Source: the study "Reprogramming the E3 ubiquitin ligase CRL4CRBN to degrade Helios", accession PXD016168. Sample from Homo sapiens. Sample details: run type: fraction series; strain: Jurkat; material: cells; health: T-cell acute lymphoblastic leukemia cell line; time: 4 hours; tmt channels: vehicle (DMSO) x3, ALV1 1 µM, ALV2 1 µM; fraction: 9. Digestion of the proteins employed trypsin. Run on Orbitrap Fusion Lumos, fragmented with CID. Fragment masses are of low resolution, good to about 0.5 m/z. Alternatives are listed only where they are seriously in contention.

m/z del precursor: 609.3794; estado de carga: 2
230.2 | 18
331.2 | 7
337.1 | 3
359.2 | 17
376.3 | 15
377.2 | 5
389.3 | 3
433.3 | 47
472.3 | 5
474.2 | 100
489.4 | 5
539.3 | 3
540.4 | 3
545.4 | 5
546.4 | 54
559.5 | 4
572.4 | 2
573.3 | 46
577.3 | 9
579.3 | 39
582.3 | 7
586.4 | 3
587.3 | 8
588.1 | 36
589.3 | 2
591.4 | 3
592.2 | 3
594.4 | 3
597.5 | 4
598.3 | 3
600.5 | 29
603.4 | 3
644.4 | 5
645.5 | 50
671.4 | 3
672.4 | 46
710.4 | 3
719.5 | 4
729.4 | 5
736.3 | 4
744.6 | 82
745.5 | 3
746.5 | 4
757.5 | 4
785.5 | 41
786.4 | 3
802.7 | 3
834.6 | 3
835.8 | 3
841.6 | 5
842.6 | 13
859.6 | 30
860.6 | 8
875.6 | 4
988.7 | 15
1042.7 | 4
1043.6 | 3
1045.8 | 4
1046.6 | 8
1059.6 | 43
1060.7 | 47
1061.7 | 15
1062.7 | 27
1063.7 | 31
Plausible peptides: {"[TMT6plex]-EDVVLGK[TMT6plex]": "99%"}
Formula: C49[13C]8H98N10[15N]2O16
Monoisotopic mass: 1216.7433 Da
Cleavages seen: 6 of 6
Protein match: Centriolar coiled-coil protein of 110 kDa (CCP110, O43303)
Species: Homo sapiens
Measured neutral mass: 1216.744 Da
Assigned peaks:
230.2 | 18 "unknown"
331.2 | 7 "a(1)"
337.1 | 3 "unknown"
359.2 | 17 "b(1)"
376.3 | 15 "y(1)"
377.2 | 5 "y(1) isotope"
389.3 | 3 "unknown"
433.3 | 47 "y(2)"
472.3 | 5 "unknown"
474.2 | 100 "b(2)"
489.4 | 5 "unknown"
539.3 | 3 "unknown"
540.4 | 3 "unknown"
545.4 | 5 "a(3)"
546.4 | 54 "y(3)"
559.5 | 4 "unknown"
572.4 | 2 "unknown"
573.3 | 46 "b(3)"
577.3 | 9 "unknown"
579.3 | 39 "unknown"
582.3 | 7 "unknown"
586.4 | 3 "unknown"
587.3 | 8 "unknown"
588.1 | 36 "unknown"
589.3 | 2 "unknown"
591.4 | 3 "unknown"
592.2 | 3 "unknown"
594.4 | 3 "unknown"
597.5 | 4 "unknown"
598.3 | 3 "unknown"
600.5 | 29 "precursor-H2O 2+"
603.4 | 3 "unknown"
644.4 | 5 "a(4)"
645.5 | 50 "y(4)"
671.4 | 3 "unknown"
672.4 | 46 "b(4)"
710.4 | 3 "unknown"
719.5 | 4 "unknown"
729.4 | 5 "unknown"
736.3 | 4 "unknown"
744.6 | 82 "y(5)"
745.5 | 3 "y(5) isotope"
746.5 | 4 "unknown"
757.5 | 4 "a(5)"
785.5 | 41 "b(5)"
786.4 | 3 "b(5) isotope"
802.7 | 3 "unknown"
834.6 | 3 "unknown"
835.8 | 3 "unknown"
841.6 | 5 "y(6)-H2O"
842.6 | 13 "b(6)"
859.6 | 30 "y(6)"
860.6 | 8 "y(6) isotope"
875.6 | 4 "unknown"
988.7 | 15 "unknown"
1042.7 | 4 "unknown"
1043.6 | 3 "unknown"
1045.8 | 4 "unknown"
1046.6 | 8 "unknown"
1059.6 | 43 "unknown"
1060.7 | 47 "unknown"
1061.7 | 15 "unknown"
1062.7 | 27 "unknown"
1063.7 | 31 "unknown"